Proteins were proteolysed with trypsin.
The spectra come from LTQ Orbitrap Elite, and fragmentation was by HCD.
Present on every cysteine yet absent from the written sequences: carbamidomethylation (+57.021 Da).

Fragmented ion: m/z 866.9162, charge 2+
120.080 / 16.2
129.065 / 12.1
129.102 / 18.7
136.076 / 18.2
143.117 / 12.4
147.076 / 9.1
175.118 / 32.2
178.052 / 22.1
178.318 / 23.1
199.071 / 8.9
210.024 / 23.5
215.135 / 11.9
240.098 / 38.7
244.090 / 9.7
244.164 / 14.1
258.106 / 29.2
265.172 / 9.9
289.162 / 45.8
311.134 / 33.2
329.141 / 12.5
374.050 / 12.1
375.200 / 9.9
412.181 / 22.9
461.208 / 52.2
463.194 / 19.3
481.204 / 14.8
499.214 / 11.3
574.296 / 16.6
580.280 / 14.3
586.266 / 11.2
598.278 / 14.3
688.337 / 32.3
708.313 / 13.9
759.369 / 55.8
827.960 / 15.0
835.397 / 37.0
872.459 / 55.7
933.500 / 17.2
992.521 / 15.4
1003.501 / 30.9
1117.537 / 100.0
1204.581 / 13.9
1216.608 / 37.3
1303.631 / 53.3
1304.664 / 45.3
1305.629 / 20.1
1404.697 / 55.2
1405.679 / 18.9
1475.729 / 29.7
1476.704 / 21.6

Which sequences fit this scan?
  EQATSVNMLANIGDNR (0.99)

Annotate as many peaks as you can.
y(1) 175.12
b(2)-H2O 240.10
b(2) 258.11
y(2) 289.16
b(3)-H2O 311.13
b(3) 329.14
b(4)-H2O 412.18
y(4) 461.21
b(5)-H2O 499.21
y(5) 574.30
b(6)-H2O 598.28
y(6) 688.34
y(7) 759.37
y(8) 872.46
y(9) 1003.50
y(10) 1117.54
y(11) 1216.61
y(12) 1303.63
y(13) 1404.70
y(14) 1475.73

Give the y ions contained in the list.
y1, y2, y4, y5, y6, y7, y8, y9, y10, y11, y12, y13 and y14.

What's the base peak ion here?
At m/z 1117.537 the ion is y(10), which denotes the last 10 residues (NMLANIGDNR), charge 1+.

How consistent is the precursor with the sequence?
That is an error of -1.8 ppm, since the calculated m/z is 866.9178.